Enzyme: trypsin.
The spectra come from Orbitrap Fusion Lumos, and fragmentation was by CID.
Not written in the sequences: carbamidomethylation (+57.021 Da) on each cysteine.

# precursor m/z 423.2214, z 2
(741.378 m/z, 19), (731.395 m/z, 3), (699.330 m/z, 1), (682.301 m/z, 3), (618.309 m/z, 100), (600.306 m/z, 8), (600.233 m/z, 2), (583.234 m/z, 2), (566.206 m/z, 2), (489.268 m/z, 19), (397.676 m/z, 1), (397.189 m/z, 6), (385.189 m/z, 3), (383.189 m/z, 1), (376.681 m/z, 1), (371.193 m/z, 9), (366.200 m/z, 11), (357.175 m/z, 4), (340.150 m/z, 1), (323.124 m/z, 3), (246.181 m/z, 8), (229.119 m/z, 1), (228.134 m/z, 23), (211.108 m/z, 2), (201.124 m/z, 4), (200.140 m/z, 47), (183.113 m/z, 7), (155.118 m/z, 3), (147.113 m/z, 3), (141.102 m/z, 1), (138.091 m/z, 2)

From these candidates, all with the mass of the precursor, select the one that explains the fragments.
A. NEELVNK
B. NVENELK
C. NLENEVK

Answer C: NLENEVK.

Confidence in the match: 98%
Ions assigned:
ion	m/z
y5	618.309
a2	200.140
b2	228.134
y4	489.268
y6++	366.200
y2	246.181
b3	357.175
int EV-CO	201.124
y6	731.395
y1	147.113
b6-NH3	682.301
b2-NH3	211.108
b5-NH3	583.234
b6	699.330
int EV	229.119
b3-NH3	340.150